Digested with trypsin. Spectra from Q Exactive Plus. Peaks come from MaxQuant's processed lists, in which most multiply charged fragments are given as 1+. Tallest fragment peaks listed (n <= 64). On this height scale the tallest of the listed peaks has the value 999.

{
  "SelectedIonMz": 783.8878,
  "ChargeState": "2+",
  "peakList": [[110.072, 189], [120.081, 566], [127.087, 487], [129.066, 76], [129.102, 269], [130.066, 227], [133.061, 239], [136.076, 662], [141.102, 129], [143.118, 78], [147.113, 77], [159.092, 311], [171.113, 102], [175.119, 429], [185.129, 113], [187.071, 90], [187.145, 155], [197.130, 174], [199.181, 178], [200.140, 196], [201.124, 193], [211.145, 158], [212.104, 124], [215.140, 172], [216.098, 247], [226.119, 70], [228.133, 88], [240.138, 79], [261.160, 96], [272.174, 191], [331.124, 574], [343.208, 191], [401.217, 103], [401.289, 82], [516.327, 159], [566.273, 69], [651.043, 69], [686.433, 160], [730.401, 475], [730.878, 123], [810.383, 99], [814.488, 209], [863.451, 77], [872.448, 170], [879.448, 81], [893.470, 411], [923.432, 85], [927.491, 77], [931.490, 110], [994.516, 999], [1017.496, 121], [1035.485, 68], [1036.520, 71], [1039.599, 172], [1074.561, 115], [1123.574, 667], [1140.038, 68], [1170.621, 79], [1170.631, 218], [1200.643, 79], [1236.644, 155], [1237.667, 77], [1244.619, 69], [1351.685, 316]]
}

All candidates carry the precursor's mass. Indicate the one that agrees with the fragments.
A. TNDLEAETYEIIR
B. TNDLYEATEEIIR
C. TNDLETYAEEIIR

C, i.e. TNDLETYAEEIIR.

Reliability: confident, 99%
Fragment matches:
y8: 994.516
y9: 1123.574
imm. Y: 136.076
b3: 331.124
y6: 730.401
y1: 175.119
y7: 893.470
y11: 1351.685
b2: 216.098
y10: 1236.644
y3: 401.289